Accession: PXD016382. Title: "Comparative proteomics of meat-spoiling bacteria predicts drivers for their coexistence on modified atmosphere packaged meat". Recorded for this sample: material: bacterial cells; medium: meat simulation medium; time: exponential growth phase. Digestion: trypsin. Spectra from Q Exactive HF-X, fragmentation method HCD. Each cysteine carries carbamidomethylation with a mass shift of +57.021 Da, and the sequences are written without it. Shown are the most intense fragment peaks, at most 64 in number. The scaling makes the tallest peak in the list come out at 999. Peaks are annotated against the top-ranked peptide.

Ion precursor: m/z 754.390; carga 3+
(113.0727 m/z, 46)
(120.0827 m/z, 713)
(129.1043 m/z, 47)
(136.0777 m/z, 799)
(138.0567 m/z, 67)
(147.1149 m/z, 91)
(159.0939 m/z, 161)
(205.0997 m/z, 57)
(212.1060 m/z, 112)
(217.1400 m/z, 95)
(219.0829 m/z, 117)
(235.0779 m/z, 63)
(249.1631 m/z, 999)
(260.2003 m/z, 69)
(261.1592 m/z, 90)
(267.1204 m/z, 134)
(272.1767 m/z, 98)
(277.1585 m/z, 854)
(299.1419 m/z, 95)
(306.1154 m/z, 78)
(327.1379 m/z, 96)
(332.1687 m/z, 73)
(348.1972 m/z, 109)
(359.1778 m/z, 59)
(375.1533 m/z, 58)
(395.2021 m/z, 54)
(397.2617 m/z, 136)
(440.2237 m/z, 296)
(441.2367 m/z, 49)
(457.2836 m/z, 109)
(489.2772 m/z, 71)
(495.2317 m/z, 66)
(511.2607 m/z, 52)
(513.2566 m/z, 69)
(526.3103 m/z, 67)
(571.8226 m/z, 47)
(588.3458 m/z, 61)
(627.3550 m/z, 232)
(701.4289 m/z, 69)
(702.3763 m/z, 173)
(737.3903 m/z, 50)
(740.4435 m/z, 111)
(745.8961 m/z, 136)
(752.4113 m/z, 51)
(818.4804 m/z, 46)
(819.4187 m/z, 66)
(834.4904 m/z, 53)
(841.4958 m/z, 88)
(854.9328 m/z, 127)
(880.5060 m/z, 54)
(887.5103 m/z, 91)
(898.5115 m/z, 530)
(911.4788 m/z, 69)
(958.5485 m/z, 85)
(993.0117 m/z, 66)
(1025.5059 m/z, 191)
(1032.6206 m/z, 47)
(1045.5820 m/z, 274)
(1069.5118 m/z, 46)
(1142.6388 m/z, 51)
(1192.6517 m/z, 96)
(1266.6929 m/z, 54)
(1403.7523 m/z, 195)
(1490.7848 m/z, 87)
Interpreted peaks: 147.11 y1 +K; 260.20 y2 +L; 397.26 y3 +H; 526.31 y4 +E; 627.36 y5 +T; 740.44 y6 +I; 841.50 y7 +T; 898.51 y8 +G; 1045.58 y9 +F; 1192.65 y10 +F; 1403.75 y12 +PN; 702.38 y12(2+); 1490.78 y13 +S; 745.90 y13(2+); 819.42 y14(2+) +M[Oxidation]; 854.93 y15(2+) +A; 911.48 y16(2+) +L; 993.01 y17(2+) +Y; 277.16 b2 +IY; 440.22 b3 +Y; 1069.51 b9; 129.10 y1-H2O; 880.51 y8-H2O; 249.16 a2; 205.10 int. FG; 212.11 int. PN; 219.08 int. AM[Oxidation]; 235.08 int. M[Oxidation]S; 299.14 int. SPN; 306.12 int. AM[Oxidation]S; 327.14 int. YY; 332.17 int. LAM[Oxidation]; 348.20 int. YLA; 359.18 int. PNF; 495.23 int. YLAM[Oxidation]; 511.26 int. YYLA; 120.08 immonium F; 136.08 immonium Y
Best hit: IYYLAM[Oxidation]SPNFFGTITEHLK (near certain)
Theoretical neutral mass: 2260.1238 Da
Intensity explained: 79%
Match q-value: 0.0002
Measured neutral mass: 2260.148 Da
Residues the ladder does not order: I1-Y2, P8-N9